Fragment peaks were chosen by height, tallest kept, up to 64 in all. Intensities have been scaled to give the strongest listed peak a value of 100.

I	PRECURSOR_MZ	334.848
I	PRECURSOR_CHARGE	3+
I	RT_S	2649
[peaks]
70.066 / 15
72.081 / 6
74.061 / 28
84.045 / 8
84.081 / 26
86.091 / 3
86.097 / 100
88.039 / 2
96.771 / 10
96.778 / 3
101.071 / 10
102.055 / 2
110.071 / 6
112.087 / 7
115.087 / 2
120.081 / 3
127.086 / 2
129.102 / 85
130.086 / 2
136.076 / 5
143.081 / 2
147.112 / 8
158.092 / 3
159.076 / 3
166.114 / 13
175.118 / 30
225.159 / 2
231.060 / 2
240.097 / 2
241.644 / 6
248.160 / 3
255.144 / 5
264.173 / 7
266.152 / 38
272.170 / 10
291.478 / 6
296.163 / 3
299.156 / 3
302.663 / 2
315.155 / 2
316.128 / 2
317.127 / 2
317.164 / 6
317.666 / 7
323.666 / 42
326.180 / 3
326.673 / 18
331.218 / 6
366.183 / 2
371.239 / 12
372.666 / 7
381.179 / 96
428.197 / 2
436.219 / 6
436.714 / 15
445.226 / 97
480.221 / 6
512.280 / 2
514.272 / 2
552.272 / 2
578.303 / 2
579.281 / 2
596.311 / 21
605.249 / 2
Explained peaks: 84.045 immonium E-H2O, 84.081 immonium K-NH3, 86.097 immonium L/I, 88.039 immonium D, 102.055 immonium E, 112.087 immonium R-NH3, 158.092 y(1)-NH3, 166.114 y(2)²⁺, 175.118 y(1), 225.159 b(2)-NH3, 231.060 internal DD, 266.152 y(4)²⁺, 315.155 y(5)-NH3²⁺, 323.666 y(5)²⁺, 331.218 y(2), 372.666 y(6)-NH3²⁺, 381.179 y(6)²⁺, 436.219 y(7)-H2O²⁺, 436.714 y(7)-NH3²⁺, 445.226 y(7)²⁺, 514.272 y(4)-NH3
Peptide matches:
1) LKDDAERR - high, 99%
Chemical formula: C40H71N15O15
Theoretical neutral mass: 1001.5254 Da
Bonds covered: 6 of 7
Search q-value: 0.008

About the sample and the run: Conditions of this sample: organism: Synechococcus; treatment: cyanophage infection. Peptides were produced with trypsin as the protease. Peptides were fragmented with HCD and the spectra were recorded on Q Exactive.